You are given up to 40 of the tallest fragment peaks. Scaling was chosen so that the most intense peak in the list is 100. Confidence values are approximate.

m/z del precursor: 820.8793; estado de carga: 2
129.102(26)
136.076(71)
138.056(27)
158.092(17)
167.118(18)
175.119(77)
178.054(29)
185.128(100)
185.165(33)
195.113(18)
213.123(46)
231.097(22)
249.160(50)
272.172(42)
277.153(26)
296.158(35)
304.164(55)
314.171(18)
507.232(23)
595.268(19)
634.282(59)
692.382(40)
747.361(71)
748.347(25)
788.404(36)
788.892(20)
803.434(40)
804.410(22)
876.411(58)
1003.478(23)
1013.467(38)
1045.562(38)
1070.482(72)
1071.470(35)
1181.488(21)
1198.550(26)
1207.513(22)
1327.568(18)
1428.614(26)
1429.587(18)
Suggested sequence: [Acetyl]-AVTEQGHELSNEER (prob. 0.85)
Molecular formula: C66H105N21O28; Theoretical neutral mass: 1639.7438 Da; Precursor mass error: +0.2 ppm; Intensity explained: 53%; Bonds covered: 10 of 13; From protein: 14-3-3 protein beta/alpha (Ywhab, Q9CQV8)
Ions assigned: 158.092 (y1-NH3); 175.119 (y1); 185.128 (a2); 195.113 (b2-H2O); 213.123 (b2); 231.097 (internal-TE); 296.158 (b3-H2O); 304.164 (y2); 314.171 (b3); 507.232 (y8++); 634.282 (y5); 747.361 (y6); 876.411 (y7); 1013.467 (y8); 1070.482 (y9); 1198.550 (y10); 1327.568 (y11); 1428.614 (y12)

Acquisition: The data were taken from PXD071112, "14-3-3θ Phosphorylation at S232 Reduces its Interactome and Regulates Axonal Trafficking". The biological source of the sample is Mus musculus. Sample conditions: material: cerebral cortex; genotype: 14-3-3θ S232A knock-in; sex: male; time: 3 months of age; extract: anti-14-3-3θ immunoprecipitation. Digestion: trypsin. Tandem mass spectra were obtained on LTQ Orbitrap Velos by means of HCD fragmentation.